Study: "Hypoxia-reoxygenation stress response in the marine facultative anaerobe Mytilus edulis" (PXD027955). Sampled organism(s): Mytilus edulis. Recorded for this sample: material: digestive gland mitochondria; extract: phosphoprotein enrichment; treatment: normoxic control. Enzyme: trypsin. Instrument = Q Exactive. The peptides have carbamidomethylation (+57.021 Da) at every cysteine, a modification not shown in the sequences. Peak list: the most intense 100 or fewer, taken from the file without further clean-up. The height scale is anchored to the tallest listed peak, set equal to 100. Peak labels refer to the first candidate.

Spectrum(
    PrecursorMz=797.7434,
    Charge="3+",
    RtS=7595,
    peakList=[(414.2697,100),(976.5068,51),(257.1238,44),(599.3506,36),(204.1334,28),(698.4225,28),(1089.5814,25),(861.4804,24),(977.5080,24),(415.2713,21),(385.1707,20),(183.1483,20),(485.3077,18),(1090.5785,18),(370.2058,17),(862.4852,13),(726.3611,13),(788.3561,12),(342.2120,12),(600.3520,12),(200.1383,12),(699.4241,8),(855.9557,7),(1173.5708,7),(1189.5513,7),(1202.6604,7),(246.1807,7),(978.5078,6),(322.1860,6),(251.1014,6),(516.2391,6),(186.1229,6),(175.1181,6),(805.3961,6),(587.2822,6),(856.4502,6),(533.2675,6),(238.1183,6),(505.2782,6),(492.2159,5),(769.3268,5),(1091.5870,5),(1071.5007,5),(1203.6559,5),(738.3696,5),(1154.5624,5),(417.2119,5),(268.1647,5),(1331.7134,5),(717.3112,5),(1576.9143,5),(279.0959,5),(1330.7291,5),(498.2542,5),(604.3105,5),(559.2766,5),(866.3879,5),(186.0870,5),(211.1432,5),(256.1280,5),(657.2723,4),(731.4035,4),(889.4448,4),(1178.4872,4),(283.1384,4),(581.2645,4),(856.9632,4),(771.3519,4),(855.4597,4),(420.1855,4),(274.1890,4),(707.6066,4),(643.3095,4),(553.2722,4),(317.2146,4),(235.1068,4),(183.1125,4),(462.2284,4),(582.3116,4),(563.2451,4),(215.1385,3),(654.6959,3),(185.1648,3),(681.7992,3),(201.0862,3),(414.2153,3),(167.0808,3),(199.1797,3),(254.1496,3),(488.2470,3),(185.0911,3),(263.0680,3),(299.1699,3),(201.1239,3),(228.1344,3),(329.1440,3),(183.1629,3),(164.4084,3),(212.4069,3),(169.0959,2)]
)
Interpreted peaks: int PS-H2O 167.0808 | int AP 169.0959 | int PI-CO 183.1483 | int PS 185.0911 | int AN 186.0870 | y2-H2O 186.1229 | int NL-CO 200.1383 | int AE 201.0862 | y2 204.1334 | int PI 211.1432 | int NL 228.1344 | int YA 235.1068 | int PSA-H2O 238.1183 | int DY-CO 251.1014 | int PSA 256.1280 | b3 257.1238 | int PIG 268.1647 | int DY 279.0959 | int NAP 283.1384 | int ANL 299.1699 | y3 317.2146 | a4 342.2120 | b4 370.2058 | int PSAE 385.1707 | y4 414.2697 | y4 isotope 415.2713 | y5 485.3077 | int PSAEL 498.2542 | a5 505.2782 | b5-NH3 516.2391 | b5 533.2675 | y6-NH3 582.3116 | b6-NH3 587.2822 | y6 599.3506 | y6 isotope 600.3520 | b6 604.3105 | y7 698.4225 | y7 isotope 699.4241 | b8-NH3 788.3561 | b8 805.3961 | y8 861.4804 | y8 isotope 862.4852 | y9 976.5068 | y9 isotope 977.5080 | y9 2nd isotope 978.5078 | y10 1089.5814 | y10 isotope 1090.5785 | y10 2nd isotope 1091.5870 | b12 1189.5513 | y11 1202.6604 | y11 isotope 1203.6559 | y12 1331.7134
Rank 1: AANLYASNPSAELLDYVNAPIGK
Match confidence: 0.99
Molecular formula: C107H167N27O35
Precursor error: -1.4 ppm
Share of listed intensity explained: 76%
Bond coverage: 16 of 22
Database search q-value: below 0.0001
Source protein: hydroxyacid-oxoacid transhydrogenase (MEDL_51402, A0A8S3U136)
Location: 135-157